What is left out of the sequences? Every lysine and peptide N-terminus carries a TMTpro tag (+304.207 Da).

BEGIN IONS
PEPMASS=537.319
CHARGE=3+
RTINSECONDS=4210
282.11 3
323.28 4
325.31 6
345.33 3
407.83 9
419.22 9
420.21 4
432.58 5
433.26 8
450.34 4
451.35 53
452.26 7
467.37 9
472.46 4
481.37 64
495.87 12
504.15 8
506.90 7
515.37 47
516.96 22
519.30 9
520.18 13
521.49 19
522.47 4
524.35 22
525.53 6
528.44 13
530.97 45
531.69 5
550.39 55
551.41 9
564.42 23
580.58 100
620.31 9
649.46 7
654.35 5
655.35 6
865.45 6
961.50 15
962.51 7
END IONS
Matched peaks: 451.35: y1 +K | 550.39: y2 +V | 649.46: y3 +V | 325.31: y3^2 | 495.87: y6^2 +PPF | 620.31: b3 +ADE | 407.83: b5^2 +PP | 961.50: b6 +F | 481.37: b6^2 | 530.97: b7^2 +V | 580.58: b8^2 +V | 433.26: y1-18 | 452.26: y1+i | 551.41: y2+i | 962.51: b6+i
First choice: ADEPPFVVK (98%)
Modified residues: only the fixed ones
Elemental formula: C63[13C]14H122N12[15N]4O20
Intensity explained: 61%
Bonds covered: 5 of 8
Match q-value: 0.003
Protein match: DNA topoisomerase 1 (Top1, P30189)
Position in protein: 291-299
Neutral mass: 1608.935 Da
Order not shown by the fragments: A1-E3

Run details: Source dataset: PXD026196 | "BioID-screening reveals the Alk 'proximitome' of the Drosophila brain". The sample was prepared from Drosophila melanogaster. Enzymatic digestion was performed using trypsin. Measured on Orbitrap Fusion Lumos (CID). Fragment masses are of low resolution, good to about 0.5 m/z.